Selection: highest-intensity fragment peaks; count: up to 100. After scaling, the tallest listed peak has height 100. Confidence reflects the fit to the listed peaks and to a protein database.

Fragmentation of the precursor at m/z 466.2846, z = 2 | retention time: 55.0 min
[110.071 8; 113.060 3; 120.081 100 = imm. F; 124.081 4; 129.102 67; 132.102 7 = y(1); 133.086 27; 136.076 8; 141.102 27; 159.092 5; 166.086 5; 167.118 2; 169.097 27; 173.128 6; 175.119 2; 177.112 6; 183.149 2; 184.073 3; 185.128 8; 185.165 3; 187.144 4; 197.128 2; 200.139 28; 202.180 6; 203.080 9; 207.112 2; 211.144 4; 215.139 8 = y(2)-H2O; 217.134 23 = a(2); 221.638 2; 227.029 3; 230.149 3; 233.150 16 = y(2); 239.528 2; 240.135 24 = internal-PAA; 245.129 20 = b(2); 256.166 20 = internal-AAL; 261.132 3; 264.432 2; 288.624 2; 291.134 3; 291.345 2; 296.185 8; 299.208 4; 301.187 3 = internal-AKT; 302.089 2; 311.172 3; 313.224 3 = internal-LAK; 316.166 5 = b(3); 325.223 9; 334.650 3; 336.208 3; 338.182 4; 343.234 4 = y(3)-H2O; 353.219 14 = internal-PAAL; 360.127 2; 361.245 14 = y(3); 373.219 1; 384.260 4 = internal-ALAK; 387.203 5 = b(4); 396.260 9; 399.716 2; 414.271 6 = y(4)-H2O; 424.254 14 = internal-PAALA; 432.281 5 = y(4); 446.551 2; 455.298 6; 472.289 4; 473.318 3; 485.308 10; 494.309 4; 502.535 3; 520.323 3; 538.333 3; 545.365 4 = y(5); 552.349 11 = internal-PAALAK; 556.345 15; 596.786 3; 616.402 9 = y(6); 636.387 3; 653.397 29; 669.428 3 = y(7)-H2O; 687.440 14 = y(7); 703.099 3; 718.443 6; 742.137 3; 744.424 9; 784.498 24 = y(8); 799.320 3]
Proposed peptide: FPAALAKTL
ID confidence: 0.99
Modifications: none | Chemical formula: C45H74N10O11 | Calculated monoisotopic mass: 930.5539 Da | Cleavages seen: 8 of 8 | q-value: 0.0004 | Taxon: Homo sapiens | Neutral mass: 930.555 Da

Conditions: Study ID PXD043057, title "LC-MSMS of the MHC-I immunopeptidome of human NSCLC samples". The specimen is from Homo sapiens. Recorded for this sample: material: lung tumor tissue; clinical group: non-small cell lung carcinoma; extract: MHC class I immunoprecipitation (W6/32), eluted peptides. No protease step here; the peptides were measured undigested. Source instrument: orbitrap.